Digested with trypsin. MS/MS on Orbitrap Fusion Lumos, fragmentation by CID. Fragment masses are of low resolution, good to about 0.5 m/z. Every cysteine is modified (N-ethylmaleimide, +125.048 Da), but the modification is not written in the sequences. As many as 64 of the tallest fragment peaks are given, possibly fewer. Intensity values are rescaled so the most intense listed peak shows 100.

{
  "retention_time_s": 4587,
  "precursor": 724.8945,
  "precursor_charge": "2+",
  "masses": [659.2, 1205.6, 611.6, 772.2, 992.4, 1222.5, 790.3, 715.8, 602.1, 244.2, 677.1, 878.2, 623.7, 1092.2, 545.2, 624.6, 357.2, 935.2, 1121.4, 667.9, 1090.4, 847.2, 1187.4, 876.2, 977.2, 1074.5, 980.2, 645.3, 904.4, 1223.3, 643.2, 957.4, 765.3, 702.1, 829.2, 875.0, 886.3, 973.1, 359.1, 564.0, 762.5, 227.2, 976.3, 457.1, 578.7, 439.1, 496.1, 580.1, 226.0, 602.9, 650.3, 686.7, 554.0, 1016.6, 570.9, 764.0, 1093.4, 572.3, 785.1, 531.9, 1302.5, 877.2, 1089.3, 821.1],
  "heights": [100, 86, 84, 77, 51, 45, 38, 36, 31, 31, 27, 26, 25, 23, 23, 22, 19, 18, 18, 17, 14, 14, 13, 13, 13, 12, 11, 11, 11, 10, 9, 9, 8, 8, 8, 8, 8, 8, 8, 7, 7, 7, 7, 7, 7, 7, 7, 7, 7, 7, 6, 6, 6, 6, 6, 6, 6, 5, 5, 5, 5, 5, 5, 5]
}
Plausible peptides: {"LITEGYIGGGMLPK": "99%"}
Mods: none
Elemental formula: C66H109N15O19S
Calculated monoisotopic mass: 1447.7745 Da
Explained intensity: 71%
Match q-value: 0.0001
Neutral mass: 1447.774 Da
Interpreted peaks: 226.0 -> y2-H2O; 244.2 -> y2; 357.2 -> y3; 439.1 -> b4-H2O; 457.1 -> b4; 496.1 -> b5-H2O; 545.2 -> y5; 602.1 -> y6; 602.9 -> y6+i; 611.6 -> y12^2; 659.2 -> y7; 677.1 -> b6; 715.8 -> precursor-H2O^2; 772.2 -> y8; 790.3 -> b7; 829.2 -> b8-H2O; 847.2 -> b8; 886.3 -> b9-H2O; 904.4 -> b9; 935.2 -> y9; 992.4 -> y10; 1074.5 -> b11-H2O; 1092.2 -> b11; 1093.4 -> b11+i; 1121.4 -> y11; 1187.4 -> b12-H2O; 1205.6 -> b12; 1222.5 -> y12; 1302.5 -> b13